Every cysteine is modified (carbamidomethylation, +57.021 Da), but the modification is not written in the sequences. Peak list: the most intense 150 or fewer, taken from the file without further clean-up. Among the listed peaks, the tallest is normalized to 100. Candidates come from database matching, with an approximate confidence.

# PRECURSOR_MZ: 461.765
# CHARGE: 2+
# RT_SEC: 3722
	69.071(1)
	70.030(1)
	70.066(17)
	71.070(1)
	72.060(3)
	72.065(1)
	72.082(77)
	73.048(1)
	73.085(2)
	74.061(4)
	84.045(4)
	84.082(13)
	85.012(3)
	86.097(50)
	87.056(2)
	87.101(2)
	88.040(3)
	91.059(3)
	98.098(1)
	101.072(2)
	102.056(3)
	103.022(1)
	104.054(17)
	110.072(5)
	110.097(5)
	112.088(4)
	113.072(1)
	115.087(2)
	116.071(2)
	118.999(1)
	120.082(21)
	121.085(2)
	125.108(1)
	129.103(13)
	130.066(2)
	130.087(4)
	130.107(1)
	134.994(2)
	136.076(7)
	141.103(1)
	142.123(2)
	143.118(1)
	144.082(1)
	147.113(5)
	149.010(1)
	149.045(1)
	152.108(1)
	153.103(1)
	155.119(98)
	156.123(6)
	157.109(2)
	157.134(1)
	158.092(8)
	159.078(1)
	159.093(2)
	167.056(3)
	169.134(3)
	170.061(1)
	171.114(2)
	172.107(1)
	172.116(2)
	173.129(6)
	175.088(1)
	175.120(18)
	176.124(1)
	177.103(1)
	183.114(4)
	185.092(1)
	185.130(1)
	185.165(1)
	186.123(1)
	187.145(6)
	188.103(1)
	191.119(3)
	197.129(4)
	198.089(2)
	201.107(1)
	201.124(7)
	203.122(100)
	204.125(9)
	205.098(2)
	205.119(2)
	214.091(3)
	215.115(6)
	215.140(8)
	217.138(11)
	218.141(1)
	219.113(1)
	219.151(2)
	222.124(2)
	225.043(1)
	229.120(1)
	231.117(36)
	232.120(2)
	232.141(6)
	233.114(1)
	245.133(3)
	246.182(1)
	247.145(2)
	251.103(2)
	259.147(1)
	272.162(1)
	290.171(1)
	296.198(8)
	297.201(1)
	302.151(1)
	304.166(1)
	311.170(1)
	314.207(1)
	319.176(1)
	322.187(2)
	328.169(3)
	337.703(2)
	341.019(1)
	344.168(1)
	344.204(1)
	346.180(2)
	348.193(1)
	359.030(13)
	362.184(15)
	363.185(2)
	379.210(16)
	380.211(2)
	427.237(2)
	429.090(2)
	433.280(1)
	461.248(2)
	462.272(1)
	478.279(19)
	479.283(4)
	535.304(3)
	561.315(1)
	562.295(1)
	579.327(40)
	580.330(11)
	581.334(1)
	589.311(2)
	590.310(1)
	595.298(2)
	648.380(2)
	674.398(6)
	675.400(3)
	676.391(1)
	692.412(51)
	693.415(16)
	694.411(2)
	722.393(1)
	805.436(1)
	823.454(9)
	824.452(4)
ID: VMLTVFGR
Probability correct: 99%
Mods: none
Explained intensity: 68%
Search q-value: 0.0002
Residues the ladder does not order: none
Marked peaks:
203.122  a2
72.082  imm V
692.412  y6
86.097  imm L/I
579.327  y5
231.117  b2
120.082  imm F
478.279  y4
175.120  y1
104.054  imm M
379.210  y3
693.415  y6+i
362.184  y3-NH3
580.330  y5+i
217.138  int(ML-CO)
204.125  a2+i
823.454  y7
296.198  int(LTV-H2O)
215.140  int(LT)
158.092  y1-NH3
201.124  int(TV)
215.115  y2-NH3
187.145  int(LT-CO)
173.129  int(TV-CO)
674.398  y6-H2O
232.141  y2
197.129  int(LT-H2O)
74.061  imm T
824.452  y7+i
479.283  y4+i
183.114  int(TV-H2O)
112.088  imm R-NH3
245.133  int(ML)
328.169  int(MLT-H2O)
675.400  y6-H2O+i
219.151  int(VF-CO)
205.098  int(FG)
87.101  imm L/I+i
232.120  b2+i
346.180  int(MLT)
159.093  y1-NH3+i
363.185  y3-NH3+i
380.211  y3+i
247.145  int(VF)
337.703  y6-H2O²⁺
427.237  b4-H2O
73.085  imm V+i
121.085  imm F+i
157.109  y1-H2O
348.193  int(TVF)
562.295  y5-NH3
297.201  int(LTV-H2O)+i
344.204  b3
314.207  int(LTV)
561.315  y5-H2O
177.103  int(FG-CO)
581.334  y5+2i
304.166  int(VFG)
176.124  y1+i
805.436  y7-H2O
218.141  int(ML-CO)+i

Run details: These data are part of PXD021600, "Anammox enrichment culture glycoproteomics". The study covers Candidatus Kuenenia stuttgartensis and Candidatus Brocadia sapporoensis. Conditions of this sample: material: enrichment culture biomass. Proteins were proteolysed with trypsin. Instrument and fragmentation method: Q Exactive, HCD.